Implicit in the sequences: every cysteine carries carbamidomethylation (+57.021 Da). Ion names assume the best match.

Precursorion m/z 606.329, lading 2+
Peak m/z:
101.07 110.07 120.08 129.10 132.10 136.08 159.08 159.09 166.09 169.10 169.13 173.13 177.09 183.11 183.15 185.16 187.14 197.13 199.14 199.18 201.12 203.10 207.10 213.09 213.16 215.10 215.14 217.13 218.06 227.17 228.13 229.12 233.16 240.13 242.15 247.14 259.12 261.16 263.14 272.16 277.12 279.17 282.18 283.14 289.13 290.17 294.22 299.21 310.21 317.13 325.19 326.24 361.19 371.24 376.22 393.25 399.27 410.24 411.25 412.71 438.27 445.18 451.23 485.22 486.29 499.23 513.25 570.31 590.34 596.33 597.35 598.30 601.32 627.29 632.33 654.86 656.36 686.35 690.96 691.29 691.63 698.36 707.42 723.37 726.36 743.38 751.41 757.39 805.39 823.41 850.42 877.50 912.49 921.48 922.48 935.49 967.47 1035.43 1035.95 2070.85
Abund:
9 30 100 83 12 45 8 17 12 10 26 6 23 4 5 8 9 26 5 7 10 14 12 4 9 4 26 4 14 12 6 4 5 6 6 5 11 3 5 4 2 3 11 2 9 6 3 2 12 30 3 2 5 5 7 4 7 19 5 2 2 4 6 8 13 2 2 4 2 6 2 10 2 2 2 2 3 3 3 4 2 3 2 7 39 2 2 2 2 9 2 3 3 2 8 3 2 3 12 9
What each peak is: 101.07 (Imm-Q) | 159.08 (y2-H2O) | 177.09 (y2) | 218.06 (b2) | 272.16 (y3-H2O) | 282.18 (internal PAI) | 289.13 (a3) | 290.17 (y3) | 310.21 (internal PVL) | 317.13 (b3) | 325.19 (internal QPV) | 410.24 (internal PAIQ) | 438.27 (internal IQPV) | 485.22 (b5) | 486.29 (y5) | 570.31 (a6) | 596.33 (y6-H2O) | 598.30 (b6) | 698.36 (a7) | 726.36 (b7) | 823.41 (b8) | 922.48 (b9)
Match: CGVPAIQPVLTG - 0.99
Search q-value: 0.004
Source protein: Chymotrypsinogen B (Ctrb1, Q9CR35)
Measured neutral mass: 1210.643 Da
Residues the ladder does not order: C1-G2, P4-A5, T11-G12

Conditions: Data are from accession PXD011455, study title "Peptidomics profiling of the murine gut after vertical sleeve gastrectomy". The specimen is from Mus musculus. Experimental condition: extract: 80% acetonitrile supernatant, HLB solid phase extraction, reduced and alkylated peptides. The analysis was done without digesting the sample with a protease. Instrument for these spectra: Q Exactive.